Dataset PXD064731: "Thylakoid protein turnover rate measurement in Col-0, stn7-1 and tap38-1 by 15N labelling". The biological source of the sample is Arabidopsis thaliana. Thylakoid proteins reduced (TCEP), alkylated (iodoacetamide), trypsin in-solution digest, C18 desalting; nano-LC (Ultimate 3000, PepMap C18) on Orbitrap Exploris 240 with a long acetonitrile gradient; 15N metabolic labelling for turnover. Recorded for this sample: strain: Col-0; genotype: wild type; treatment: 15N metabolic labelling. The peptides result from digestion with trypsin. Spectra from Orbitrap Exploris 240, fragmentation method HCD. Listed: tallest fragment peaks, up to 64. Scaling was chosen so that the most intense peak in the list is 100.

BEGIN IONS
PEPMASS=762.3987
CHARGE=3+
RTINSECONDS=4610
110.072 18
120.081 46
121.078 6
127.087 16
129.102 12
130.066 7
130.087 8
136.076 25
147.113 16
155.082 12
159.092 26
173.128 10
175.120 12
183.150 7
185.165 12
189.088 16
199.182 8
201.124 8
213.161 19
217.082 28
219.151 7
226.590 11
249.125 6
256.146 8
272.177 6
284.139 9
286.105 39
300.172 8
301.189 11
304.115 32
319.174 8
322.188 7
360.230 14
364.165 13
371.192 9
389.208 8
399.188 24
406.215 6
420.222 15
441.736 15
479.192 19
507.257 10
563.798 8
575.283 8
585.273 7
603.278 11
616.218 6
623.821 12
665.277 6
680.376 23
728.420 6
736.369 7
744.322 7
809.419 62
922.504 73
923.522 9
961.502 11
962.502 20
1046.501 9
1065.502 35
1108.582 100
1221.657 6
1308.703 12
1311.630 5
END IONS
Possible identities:
- HSRLAM(+15.99)VAMLIFYFEAGQGK 0.90
Modifications: oxidation on M6 | Chemical formula: C104H161N27O27S2 | Monoisotopic mass: 2284.1497 Da | Explained intensity: 27% | Bond coverage: 7 of 19 | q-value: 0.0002 | Observed mass: 2284.174 Da | Residues whose order the peaks leave open: H1-V7, F12-Y13, F14-G19
Annotated peaks:
  1108.582 b10-H2O
  120.081 F immonium
  136.076 Y immonium
  110.072 H immonium
  147.113 y1
  441.736 b8++
  129.102 y1-H2O
  507.257 b9++
  1046.501 y9
  130.087 y1-NH3
  563.798 b10++
  736.369 y7
  406.215 b7++
  1221.657 b11-H2O
Another precursor seems to contribute: SESIWIEFITGSR/2 at m/z 762.88, with y1 175.120, b2 217.082, b3 304.115, y3 319.174, y4 420.222, b5 603.278, y6 680.376, y7 809.419, y8 922.504, y11 1308.703